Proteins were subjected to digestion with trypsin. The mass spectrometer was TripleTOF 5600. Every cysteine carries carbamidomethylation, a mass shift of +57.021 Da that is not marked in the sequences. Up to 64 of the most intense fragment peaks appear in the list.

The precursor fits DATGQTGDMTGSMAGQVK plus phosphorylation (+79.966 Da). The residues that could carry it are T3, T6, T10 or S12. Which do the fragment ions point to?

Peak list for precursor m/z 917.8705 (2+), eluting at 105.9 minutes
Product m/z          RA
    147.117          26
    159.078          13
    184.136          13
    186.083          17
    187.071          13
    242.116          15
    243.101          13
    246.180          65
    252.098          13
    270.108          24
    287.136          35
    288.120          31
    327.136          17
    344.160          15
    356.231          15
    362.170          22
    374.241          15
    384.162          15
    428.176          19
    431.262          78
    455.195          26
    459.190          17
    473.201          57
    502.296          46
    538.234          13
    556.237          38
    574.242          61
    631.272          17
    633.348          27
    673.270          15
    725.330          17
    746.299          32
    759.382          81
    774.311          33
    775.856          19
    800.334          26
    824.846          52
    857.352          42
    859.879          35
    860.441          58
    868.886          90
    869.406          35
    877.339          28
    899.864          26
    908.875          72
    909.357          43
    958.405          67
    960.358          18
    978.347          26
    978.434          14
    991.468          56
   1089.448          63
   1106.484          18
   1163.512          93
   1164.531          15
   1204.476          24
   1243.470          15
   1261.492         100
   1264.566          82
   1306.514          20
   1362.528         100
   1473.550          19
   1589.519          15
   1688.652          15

The observation of y7 at 800.334 and y8 at 857.352 is consistent with S12 and inconsistent with T10. S12, not T6, is consistent with y9 at 958.405, y10 at 1089.448 and y12 at 1261.492. y9 at 958.405, y12 at 1261.492 and y13 at 1362.528 will fit S12 but will not fit T3. The position is S12, as in DATGQTGDMTGS(ph)MAGQVK.

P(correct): 99%
What each peak is:
246.180 y2 +VK
374.241 y3 +Q
431.262 y4 +G
502.296 y5 +A
633.348 y6 +M
800.334 y7 +S(ph)
857.352 y8 +G
958.405 y9 +T
1089.448 y10 +M
1204.476 y11 +D
1261.492 y12 +G
1362.528 y13 +T
774.311 y15²⁺ +GQ
824.846 y16²⁺ +T
187.071 b2 +DA
288.120 b3 +T
473.201 b5 +GQ
574.242 b6 +T
631.272 b7 +G
746.299 b8 +D
877.339 b9 +M
1688.652 b17
356.231 y3-H2O
759.382 y8-H3PO4
860.441 y9-H3PO4
991.468 y10-H3PO4
1106.484 y11-H3PO4
1163.512 y12-H3PO4
1243.470 y12-H2O
1264.566 y13-H3PO4
673.270 y13-NH3²⁺
1473.550 y14-NH3
725.330 y15-H3PO4²⁺
775.856 y16-H3PO4²⁺
270.108 b3-H2O
327.136 b4-H2O
455.195 b5-H2O
556.237 b6-H2O
960.358 b10-H2O
1306.514 b14-H3PO4
159.078 a2
868.886 prec-H3PO4²⁺
908.875 prec-H2O²⁺
909.357 prec-NH3²⁺
287.136 internal-TGQ